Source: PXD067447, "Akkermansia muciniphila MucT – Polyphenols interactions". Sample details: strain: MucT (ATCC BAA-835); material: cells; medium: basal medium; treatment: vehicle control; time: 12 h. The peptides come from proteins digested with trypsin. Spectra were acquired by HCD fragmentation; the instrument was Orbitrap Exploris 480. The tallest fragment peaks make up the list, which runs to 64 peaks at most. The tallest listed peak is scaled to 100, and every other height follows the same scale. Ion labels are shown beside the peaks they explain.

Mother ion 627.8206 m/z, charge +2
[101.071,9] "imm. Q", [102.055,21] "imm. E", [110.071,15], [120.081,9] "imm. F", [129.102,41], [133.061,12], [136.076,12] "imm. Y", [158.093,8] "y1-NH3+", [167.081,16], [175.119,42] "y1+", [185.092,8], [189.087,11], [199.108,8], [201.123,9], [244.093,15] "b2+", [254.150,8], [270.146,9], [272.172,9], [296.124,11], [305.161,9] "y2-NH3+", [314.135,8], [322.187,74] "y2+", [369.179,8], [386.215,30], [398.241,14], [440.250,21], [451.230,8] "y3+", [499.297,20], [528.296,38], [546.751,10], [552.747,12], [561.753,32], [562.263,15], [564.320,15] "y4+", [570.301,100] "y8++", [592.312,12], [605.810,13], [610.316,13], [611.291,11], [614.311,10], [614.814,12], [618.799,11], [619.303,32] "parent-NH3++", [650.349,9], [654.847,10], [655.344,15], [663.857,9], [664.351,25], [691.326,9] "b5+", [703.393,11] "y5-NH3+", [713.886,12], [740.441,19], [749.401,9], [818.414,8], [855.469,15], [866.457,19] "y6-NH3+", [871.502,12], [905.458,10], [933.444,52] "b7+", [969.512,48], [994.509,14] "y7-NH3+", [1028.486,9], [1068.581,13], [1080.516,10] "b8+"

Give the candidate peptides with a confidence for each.
DQQYRIEFR - 0.90

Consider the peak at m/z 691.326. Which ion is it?
The ion b5+ gives the peak at m/z 691.326; it corresponds to the first 5 residues (DQQYR), charge 1+.

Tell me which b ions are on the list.
b2, b5, b7 and b8.

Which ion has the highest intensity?
Peak m/z 570.301 -> y8++: the last 8 residues (QQYRIEFR), charge 2+.